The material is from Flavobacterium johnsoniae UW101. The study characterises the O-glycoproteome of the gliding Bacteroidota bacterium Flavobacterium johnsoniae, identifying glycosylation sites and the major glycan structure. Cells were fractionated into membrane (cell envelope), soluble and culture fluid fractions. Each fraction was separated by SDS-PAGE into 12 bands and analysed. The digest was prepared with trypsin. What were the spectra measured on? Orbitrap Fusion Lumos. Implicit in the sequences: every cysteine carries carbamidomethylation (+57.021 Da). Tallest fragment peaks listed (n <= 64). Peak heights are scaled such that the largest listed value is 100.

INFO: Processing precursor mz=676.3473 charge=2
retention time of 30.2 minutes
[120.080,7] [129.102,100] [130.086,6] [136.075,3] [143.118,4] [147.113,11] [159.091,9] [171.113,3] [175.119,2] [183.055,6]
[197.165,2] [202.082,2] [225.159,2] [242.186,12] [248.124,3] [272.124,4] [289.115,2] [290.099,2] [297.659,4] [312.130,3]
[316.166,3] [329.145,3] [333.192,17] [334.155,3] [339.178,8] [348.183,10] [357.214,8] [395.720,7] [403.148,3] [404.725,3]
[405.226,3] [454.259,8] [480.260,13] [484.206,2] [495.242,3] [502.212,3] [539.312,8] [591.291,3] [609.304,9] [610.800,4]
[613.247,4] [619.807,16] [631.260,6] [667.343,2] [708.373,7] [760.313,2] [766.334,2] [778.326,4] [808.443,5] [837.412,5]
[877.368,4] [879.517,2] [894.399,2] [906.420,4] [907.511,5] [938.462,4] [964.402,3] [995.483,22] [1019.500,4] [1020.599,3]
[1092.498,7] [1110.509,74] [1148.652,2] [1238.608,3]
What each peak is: 147.113 (y1), 333.192 (y2), 480.260 (y3), 609.304 (y4), 708.373 (y5), 837.412 (y6), 938.462 (y7), 995.483 (y8), 1110.509 (y9), 1238.608 (y10), 619.807 (y10^2), 242.186 (b2), 357.214 (b3), 1019.500 (b9), 129.102 (y1-H2O), 130.086 (y1-NH3), 316.166 (y2-NH3), 591.291 (y4-H2O), 1092.498 (y9-H2O), 610.800 (y10-H2O^2), 225.159 (b2-NH3), 667.343 (precursor-H2O^2), 334.155 (FW internal), 403.148 (DGTE internal), 120.080 (immonium F), 159.091 (immonium W)
Top candidate: LKDGTEVEFWK
Reliability: 99%
Calculated mass: 1350.6820 Da; Mass error: -1.4 ppm; Matched intensity: 71%; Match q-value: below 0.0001; Protein: Putative beta-lactamase-inhibitor-like PepSY-like domain-containing protein (Fjoh_1989, A5FIF1); Species: Flavobacterium johnsoniae; Precursor neutral mass: 1350.680 Da; Residues whose order the peaks leave open: none
Likely interfering peptide: RSNHVTIVLGAINNTQSNS, charge 3, m/z 675.69; its peaks: 495.242 (b4), 808.443 (b7), 907.511 (b8), 1020.599 (b9), 1148.652 (b11)